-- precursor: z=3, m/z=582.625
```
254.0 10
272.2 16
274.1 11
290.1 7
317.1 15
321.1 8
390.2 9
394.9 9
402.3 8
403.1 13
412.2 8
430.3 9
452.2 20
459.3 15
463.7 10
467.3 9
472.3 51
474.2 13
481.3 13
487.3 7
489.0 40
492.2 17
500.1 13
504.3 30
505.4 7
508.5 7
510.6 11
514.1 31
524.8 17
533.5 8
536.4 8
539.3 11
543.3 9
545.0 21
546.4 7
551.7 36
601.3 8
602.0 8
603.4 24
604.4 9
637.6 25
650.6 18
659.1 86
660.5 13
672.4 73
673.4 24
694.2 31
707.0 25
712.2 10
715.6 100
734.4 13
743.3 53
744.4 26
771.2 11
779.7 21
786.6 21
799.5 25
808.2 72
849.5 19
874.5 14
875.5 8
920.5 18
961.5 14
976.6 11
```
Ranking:
1) MGQIDLK(+43.01)EGDRGEVR [90%]
PTMs: carbamylation on K7; Elemental formula: C70H120N24O26S; Share of listed intensity explained: 38%; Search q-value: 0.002; Residues the ladder does not order: D10-G12
Annotated peaks: y2 at 274.1, b3 at 317.1, y7++ at 394.9, a4 at 402.3, y3 at 403.1, b4-H2O at 412.2, b4 at 430.3, y8++ at 459.3, b9++ at 508.5, y9++ at 545.0, y10++ at 601.3, y11++ at 659.1, b12++ at 672.4, y12++ at 715.6, y13++ at 779.7, b14++ at 786.6, y14++ at 808.2

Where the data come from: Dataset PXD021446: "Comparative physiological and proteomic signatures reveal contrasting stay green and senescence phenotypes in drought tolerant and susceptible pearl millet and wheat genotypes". Species listed for the study: Triticum aestivum and [Pennisetum] glaucum subsp. monodii. Sample details: extract: total protein, SDS-PAGE pre-fractionated, in-gel tryptic digest. Enzyme used for proteolysis: trypsin. Fragmentation by CID; spectra measured on LTQ Orbitrap Elite. Fragment m/z values are accurate only to about 0.5.